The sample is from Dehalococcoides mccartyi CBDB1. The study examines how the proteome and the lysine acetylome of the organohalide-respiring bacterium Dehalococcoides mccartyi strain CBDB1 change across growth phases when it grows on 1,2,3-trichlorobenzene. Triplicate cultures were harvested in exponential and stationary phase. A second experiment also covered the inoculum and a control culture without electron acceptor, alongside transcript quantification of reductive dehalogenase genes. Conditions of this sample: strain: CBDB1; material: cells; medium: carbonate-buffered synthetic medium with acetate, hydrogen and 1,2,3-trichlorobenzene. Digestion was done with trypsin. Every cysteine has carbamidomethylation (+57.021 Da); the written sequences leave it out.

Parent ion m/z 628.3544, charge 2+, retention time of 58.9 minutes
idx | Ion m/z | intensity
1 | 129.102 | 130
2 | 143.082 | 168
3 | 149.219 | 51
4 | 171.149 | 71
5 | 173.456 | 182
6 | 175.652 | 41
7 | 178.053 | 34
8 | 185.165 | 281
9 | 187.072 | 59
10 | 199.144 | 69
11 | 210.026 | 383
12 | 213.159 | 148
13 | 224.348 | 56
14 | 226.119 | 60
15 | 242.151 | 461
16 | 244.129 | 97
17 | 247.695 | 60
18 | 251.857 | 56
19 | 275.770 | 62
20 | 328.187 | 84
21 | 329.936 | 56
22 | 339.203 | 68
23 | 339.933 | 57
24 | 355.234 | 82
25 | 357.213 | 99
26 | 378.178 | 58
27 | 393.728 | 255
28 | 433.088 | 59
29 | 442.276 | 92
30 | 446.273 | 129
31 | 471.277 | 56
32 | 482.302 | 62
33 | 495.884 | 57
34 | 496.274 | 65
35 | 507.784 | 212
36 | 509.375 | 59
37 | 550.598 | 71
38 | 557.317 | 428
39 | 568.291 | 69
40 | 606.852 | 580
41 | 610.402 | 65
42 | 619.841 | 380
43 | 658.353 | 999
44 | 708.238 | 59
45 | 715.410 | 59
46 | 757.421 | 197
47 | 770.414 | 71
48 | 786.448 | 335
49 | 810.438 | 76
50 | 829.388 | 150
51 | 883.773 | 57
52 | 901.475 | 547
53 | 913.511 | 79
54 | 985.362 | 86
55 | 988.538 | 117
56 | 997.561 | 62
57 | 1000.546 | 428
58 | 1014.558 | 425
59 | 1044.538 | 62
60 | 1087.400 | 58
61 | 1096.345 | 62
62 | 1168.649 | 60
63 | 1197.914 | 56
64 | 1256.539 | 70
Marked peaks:
446.27,y4
658.35,y6
786.45,y7
393.73,y7²⁺
901.48,y8
1014.56,y9
507.78,y9²⁺
557.32,y10²⁺
143.08,b1
242.15,b2
355.23,b3
810.44,b7
339.20,b6-H2O²⁺
619.84,p-NH3²⁺
185.17,int(VL-CO)
213.16,int(VL)
244.13,int(DK)
328.19,int(VLD)
357.21,int(LDK)
Interpretation: (carb)-VVLDKPDITGR - more likely than not
Neutral mass: 1254.694 Da